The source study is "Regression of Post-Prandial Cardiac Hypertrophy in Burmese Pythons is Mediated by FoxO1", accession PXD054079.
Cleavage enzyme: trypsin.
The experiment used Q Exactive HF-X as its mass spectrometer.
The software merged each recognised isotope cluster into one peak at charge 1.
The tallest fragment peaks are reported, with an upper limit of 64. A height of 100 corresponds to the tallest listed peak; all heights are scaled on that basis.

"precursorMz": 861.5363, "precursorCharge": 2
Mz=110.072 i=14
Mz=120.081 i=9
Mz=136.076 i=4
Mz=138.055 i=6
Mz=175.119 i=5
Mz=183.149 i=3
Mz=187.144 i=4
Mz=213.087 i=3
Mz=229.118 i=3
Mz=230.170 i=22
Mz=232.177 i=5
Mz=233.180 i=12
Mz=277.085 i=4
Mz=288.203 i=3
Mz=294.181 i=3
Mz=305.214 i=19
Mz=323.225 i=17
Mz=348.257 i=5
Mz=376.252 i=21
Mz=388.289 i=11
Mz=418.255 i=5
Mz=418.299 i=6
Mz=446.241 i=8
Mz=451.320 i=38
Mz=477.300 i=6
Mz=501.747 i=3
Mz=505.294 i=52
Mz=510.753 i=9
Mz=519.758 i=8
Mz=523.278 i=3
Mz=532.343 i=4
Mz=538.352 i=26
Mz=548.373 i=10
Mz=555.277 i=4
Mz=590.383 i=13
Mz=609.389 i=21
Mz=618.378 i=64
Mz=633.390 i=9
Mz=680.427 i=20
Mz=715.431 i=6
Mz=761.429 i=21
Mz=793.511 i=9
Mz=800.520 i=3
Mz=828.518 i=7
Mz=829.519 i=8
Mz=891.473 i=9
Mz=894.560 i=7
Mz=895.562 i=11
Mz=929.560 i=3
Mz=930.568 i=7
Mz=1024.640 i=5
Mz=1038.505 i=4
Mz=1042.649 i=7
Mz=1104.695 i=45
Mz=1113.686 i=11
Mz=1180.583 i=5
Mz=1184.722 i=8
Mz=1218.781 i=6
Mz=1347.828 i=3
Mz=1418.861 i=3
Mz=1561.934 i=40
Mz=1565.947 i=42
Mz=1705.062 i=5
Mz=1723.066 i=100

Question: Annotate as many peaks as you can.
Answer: 618.378: b3, 505.294: b2, 1104.695: y8, 451.320: y1, 538.352: y2, 609.389: y3, 376.252: b1, 680.427: y4, 305.214: tag ion, 590.383: a3, 1113.686: b8, 793.511: y5, 1184.722: b9, 1042.649: b7, 894.560: y6, 828.518: b5, 715.431: b4, 477.300: a2, 348.257: a1, 1024.640: b7-H2O, 800.520: a5, 929.560: b6

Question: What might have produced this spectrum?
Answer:
1) [+304.2071]-AELPITLAASK[+304.2071] [99%]

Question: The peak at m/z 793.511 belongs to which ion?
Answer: It is y5 at m/z 793.511: the last 5 residues (LAASK), charge 1+.

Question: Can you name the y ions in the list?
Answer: y1, y2, y3, y4, y5, y6 and y8.

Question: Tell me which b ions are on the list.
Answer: b1, b2, b3, b4, b5, b6, b7, b8 and b9.

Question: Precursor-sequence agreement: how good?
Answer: The error is -0.2 ppm, given a calculated m/z of 861.5365.